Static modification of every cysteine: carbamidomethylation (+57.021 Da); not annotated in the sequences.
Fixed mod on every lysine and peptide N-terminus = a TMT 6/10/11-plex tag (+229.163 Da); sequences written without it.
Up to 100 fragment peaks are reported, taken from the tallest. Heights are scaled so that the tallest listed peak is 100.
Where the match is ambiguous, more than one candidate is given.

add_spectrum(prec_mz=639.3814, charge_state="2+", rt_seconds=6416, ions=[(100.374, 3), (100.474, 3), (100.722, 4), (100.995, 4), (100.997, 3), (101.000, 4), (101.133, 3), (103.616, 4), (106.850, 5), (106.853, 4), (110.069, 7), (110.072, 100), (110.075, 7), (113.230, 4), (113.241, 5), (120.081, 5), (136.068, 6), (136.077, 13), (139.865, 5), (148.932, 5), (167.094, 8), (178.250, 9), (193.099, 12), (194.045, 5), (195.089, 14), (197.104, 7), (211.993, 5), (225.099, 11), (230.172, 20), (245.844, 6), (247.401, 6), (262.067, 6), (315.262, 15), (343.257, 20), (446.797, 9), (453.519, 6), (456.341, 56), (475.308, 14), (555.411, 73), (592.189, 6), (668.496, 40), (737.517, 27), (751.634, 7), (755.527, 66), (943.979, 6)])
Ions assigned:
ion	m/z
b1	343.257
b2	456.341
b3	555.411
b4	668.496
b5	755.527
b6 2+	446.797
b7 2+	475.308
b5-H2O	737.517
a1	315.262
internal HG-CO	167.094
internal HG	195.089
internal SH-CO	197.104
internal SH	225.099
imm(H)	110.072
imm(F)	120.081
imm(Y)	136.077
whole tag	230.172
Matches:
- ILVISHGYF (confident, 99%)
Elemental formula: C60[13C]4H97N12[15N]O14
Monoisotopic mass: 1276.7382 Da
Share of listed intensity explained: 77%
From protein: Alanine--glyoxylate transaminase (Dhaf_4850, B8G0A9)
Neutral mass: 1276.748 Da
Peptide ends: one end was not made by the enzyme
Order taken from the database: Y8-F9

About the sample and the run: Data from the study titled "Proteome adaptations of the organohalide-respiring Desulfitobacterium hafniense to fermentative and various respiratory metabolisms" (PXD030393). Species sampled: Desulfitobacterium hafniense DCB-2. Sample details: strain: DCB-2; material: cells; extract: OFF-Gel peptide fraction; fraction: 09. Digestion of the proteins employed trypsin. Instrument and fragmentation method: Orbitrap Fusion Lumos, HCD.